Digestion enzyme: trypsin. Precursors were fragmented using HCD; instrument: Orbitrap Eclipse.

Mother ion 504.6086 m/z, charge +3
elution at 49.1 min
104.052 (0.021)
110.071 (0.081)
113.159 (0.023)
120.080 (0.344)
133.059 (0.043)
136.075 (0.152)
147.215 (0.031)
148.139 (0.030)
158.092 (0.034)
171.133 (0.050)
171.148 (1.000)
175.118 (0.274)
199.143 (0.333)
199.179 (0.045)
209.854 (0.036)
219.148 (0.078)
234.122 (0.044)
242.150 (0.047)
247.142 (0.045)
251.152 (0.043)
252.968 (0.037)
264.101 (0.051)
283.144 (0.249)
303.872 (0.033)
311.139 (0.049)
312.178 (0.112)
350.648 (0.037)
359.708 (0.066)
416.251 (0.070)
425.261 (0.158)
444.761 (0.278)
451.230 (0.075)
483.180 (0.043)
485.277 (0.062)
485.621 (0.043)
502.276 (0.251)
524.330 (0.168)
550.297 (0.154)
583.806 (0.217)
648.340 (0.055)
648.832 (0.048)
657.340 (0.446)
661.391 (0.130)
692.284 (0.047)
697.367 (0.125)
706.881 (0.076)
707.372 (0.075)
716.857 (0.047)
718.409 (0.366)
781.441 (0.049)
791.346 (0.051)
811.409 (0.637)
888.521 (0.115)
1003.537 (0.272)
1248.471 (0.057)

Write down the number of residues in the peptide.
Length: 13 residues.

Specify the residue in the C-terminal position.
Arginine (R)

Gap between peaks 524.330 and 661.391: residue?
Observed difference: 137.061. Matching residue: histidine (H). Residue mass: 137.059.

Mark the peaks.
y1 +R at 175.118 | y2 +H at 312.178 | y3 +L at 425.261 | y4 +V at 524.330 | y5 +H at 661.391 | y6 +G at 718.409 | y6(2+) at 359.708 | y7(2+) +L at 416.251 | y8 +G at 888.521 | y8(2+) at 444.761 | y9 +D at 1003.537 | y9(2+) at 502.276 | y10(2+) +Y at 583.806 | y11(2+) +F at 657.340 | y12(2+) +V at 706.881 | b2 +VV at 199.143 | y1-NH3 at 158.092 | y11-H2O(2+) at 648.340 | y11-NH3(2+) at 648.832 | a2 at 171.148 | int VF-CO at 219.148 | int VF at 247.142 | int LH at 251.152 | int FY-CO at 283.144 | int FY at 311.139 | immonium H at 110.071 | immonium F at 120.080 | immonium Y at 136.075

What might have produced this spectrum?
VVFYDGLGHVLHR [99%]
Apparently also in the isolation window: VVNFVFER [z=2] - y3 at 451.230 | y4 at 550.297 | y5 at 697.367 | y6 at 811.409